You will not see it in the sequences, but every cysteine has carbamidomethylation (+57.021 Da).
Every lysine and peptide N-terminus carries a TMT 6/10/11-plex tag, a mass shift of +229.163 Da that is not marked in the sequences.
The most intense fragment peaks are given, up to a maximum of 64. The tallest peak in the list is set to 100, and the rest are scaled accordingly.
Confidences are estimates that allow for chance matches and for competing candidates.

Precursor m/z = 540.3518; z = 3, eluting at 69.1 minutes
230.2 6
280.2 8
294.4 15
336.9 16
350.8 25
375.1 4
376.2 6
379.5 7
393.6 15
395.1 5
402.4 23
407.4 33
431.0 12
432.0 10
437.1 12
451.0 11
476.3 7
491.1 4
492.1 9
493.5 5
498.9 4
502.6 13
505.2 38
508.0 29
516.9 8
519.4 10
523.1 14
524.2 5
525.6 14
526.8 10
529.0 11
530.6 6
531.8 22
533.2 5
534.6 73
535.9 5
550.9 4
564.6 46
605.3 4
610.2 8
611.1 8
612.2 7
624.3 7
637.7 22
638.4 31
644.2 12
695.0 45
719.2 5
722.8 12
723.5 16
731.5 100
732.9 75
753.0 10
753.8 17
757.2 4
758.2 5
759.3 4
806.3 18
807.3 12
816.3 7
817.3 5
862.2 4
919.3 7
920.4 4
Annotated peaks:
ion	m/z
y4+	492.1
y5+ +L	605.3
y7+ +SN	806.3
y9++ +II	516.9
b2++ +KI	350.8
b3++ +I	407.4
b4++ +S	451.0
b6++ +NL	564.6
b7++ +F	638.4
b5++ or y9-H2O++	508.0
parent-H2O+++	534.6
y7+ 13C	807.3
Top hit: KIISNLFLGR, probability 0.99
Modified residues: only the fixed ones; Error: -0.0 ppm; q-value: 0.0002; Taxon: Mus musculus; Residues whose order the peaks leave open: L8-R10

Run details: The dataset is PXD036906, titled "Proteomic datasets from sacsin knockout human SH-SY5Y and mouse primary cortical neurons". The sample was prepared from Mus musculus. Proteins were proteolysed with trypsin. Fragmentation mode: CID. Low-resolution MS/MS; allow 0.5 m/z on fragment masses.